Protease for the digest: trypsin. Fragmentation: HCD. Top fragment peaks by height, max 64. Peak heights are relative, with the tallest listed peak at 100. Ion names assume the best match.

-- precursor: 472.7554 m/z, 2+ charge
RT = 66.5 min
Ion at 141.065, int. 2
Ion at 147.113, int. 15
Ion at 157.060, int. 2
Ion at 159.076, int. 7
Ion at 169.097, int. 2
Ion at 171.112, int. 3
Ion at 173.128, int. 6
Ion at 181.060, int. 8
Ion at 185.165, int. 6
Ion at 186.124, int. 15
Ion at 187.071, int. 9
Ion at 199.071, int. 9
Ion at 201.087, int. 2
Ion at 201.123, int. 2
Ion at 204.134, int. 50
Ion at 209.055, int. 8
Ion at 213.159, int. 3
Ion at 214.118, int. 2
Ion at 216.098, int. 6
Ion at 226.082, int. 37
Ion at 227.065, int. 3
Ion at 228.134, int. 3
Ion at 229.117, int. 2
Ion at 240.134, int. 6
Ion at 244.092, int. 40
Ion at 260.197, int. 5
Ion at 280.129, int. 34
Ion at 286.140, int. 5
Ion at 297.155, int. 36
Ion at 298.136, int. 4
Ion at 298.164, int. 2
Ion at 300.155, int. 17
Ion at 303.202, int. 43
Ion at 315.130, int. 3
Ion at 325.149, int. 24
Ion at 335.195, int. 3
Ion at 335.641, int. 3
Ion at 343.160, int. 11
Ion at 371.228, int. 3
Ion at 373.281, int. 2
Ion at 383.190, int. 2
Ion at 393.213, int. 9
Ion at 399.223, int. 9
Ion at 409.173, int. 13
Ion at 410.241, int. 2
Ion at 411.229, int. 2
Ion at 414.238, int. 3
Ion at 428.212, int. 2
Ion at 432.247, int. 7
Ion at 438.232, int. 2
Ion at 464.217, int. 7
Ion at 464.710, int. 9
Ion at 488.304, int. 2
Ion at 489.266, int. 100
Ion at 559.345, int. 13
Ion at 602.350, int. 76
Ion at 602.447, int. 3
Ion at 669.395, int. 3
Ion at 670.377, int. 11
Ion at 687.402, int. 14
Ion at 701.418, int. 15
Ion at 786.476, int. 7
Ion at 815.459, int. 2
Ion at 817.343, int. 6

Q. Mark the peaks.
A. y1 +K 147.113, y2 +G 204.134, y3 +V 303.202, y4 +E 432.247, y5 +G 489.266, y6 +L 602.350, y7 +V 701.418, y8 +N 815.459, b2 +EN 244.092, b3 +V 343.160, y2-18 186.124, y4-18 414.238, b2-18 226.082, b2-17 227.065, b3-18 325.149, b4-18 438.232, a2 216.098, int. LG 171.112, int. VL-28 185.165, int. GE 187.071, int. EV-28 201.123, int. VL 213.159, int. NV 214.118, int. EV 229.117, int. GEV 286.140, int. LGE 300.155, int. VLGE 399.223

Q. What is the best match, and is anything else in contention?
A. ENVLGEVGK, 99%
Probably mixed in: GTVQADILK [z=2] - b2 159.076, y2 260.197, y3 373.281, y4 488.304, y5 559.345, y6 687.402, y7 786.476